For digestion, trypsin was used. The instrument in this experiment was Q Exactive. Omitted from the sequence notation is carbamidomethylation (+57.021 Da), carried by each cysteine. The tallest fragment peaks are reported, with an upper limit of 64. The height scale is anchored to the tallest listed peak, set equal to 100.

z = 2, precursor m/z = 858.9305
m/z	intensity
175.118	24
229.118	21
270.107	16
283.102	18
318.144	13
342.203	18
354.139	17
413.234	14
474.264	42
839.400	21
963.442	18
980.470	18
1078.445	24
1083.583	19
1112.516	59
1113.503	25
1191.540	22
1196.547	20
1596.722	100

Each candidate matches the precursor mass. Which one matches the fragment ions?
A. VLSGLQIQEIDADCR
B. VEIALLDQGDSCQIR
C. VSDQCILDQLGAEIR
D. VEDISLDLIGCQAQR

Option: B; peptide: VEIALLDQGDSCQIR. Ion matches (b and y): 1 for A, 7 for B, 1 for C and 2 for D.

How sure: 0.99
Ion assignments:
m/z 175.118: y1
m/z 229.118: b2
m/z 342.203: b3
m/z 413.234: b4
m/z 963.442: y8
m/z 1078.445: y9
m/z 1191.540: y10